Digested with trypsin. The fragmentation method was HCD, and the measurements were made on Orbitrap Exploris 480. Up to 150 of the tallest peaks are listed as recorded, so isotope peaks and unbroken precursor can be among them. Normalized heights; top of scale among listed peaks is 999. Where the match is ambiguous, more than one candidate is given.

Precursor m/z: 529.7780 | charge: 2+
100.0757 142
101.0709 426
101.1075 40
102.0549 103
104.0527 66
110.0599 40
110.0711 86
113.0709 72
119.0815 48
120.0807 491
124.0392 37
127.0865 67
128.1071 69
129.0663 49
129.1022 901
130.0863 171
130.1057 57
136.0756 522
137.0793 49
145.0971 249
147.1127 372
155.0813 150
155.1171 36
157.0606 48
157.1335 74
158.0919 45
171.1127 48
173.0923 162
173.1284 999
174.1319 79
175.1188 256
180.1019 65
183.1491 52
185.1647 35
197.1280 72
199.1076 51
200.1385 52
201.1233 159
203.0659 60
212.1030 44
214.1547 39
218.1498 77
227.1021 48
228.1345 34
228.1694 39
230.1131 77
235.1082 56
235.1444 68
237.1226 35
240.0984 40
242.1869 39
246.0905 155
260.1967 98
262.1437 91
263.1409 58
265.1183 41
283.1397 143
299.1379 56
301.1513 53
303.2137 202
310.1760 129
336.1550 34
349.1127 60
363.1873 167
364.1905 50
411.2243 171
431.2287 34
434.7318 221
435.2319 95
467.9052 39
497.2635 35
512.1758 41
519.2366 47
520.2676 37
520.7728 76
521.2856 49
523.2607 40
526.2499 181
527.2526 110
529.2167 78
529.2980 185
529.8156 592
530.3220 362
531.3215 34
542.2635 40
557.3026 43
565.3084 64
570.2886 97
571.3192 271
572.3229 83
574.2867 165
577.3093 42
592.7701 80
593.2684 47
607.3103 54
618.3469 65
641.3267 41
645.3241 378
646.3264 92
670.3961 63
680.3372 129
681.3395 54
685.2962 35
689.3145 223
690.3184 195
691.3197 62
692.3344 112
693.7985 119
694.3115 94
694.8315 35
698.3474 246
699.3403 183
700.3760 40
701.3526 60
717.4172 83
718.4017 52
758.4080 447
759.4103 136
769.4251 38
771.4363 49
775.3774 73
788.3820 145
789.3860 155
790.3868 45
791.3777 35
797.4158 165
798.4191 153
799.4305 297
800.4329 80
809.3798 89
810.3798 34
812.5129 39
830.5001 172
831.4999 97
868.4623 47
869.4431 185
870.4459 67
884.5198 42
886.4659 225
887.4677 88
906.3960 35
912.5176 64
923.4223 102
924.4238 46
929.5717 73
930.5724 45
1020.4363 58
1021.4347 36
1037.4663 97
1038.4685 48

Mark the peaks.
y1 +K = 147.1127 | y2 +Y = 310.1760 | y3 +T = 411.2243 | y4 +Y = 574.2867 | y5 +A = 645.3241 | y6 +L = 758.4080 | y7 +Q = 886.4659 | b2 +AT = 173.0923 | b3 +Q = 301.1513 | y1-H2O = 129.1022 | y1-NH3 = 130.0863 | y7-H2O = 868.4623 | y7-NH3 = 869.4431 | y7-H2O++ = 434.7318 | b2-H2O = 155.0813 | b3-H2O = 283.1397 | a2 = 145.0971 | p-H2O++ = 520.7728 | internal AYT = 336.1550 | Imm-Q = 101.0709 | Imm-K = 101.1075 | Imm-Y = 136.0756 | y1-H2O 13C = 130.1057 | Imm-Y 13C = 137.0793 | y7-H2O++ 13C = 435.2319 | y5 13C = 646.3264 | y6 13C = 759.4103 | y7-NH3 13C = 870.4459 | y7 13C = 887.4677

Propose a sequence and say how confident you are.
{"ATQLAYTYK": "almost certain, 99%"}
Another precursor seems to contribute: KPTDGAAGVVYYTDK [z=3] - y3 = 363.1873 | y4 = 526.2499 | b6 = 570.2886 | b7 = 641.3267 | y5 = 689.3145 | b8 = 698.3474 | y6 = 788.3820 | b9 = 797.4158